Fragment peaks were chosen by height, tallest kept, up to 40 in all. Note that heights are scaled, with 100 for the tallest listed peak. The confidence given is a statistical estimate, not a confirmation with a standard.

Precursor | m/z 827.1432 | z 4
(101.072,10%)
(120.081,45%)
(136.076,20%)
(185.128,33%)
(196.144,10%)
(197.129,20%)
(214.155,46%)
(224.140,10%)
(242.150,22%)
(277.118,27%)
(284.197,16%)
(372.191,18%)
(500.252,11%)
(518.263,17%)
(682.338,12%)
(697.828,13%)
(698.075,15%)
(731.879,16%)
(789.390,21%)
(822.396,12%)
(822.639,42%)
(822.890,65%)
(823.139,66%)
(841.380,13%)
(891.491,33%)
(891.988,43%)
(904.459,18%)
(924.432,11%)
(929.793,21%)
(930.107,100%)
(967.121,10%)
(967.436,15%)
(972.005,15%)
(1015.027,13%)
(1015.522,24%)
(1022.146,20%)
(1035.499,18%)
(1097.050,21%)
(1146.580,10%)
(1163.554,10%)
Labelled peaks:
a1	101.072
immonium F	120.081
a2	214.155
b2-H2O	224.140
b2	242.150
internal FE	277.118
b3-NH3	372.191
b4-H2O	500.252
b4	518.263
y13^2	682.338
y14^2	731.879
y15^2	789.390
p-H2O^4	822.639
p-NH3^4	822.890
p-NH3^4+i	823.139
y9	904.459
b25^3	930.107
y28^3	1022.146
y10	1035.499
y11	1163.554
Peptide: QIFEPGLGMEHC[+57.0215]DTLN[+0.9840]VSLQMGSNKGASQR
Posterior probability: 0.85
Modifications: carbamidomethylation on C12 and deamidation on N16 | Molecular formula: C137H221N41O48S3 | Precursor mass error: +4.9 ppm | Matched intensity: 62% | Backbone bonds with an ion: 9 of 29 | Organism: Homo sapiens | Measured neutral mass: 3304.544 Da | Order not fixed by the main ion series: Q1-I2, F3-E4, P5-L15, S18-L19, G22-K25, G26-R30

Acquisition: The sample was sourced from Homo sapiens. Recorded for this sample: material: prostate tissue, FFPE radical prostatectomy; extract: whole cell protein extract, FASP digest; method: super-SILAC spike-in, SAX fractionation, Q Exactive. The sample was digested using trypsin. Fragmentation | HCD.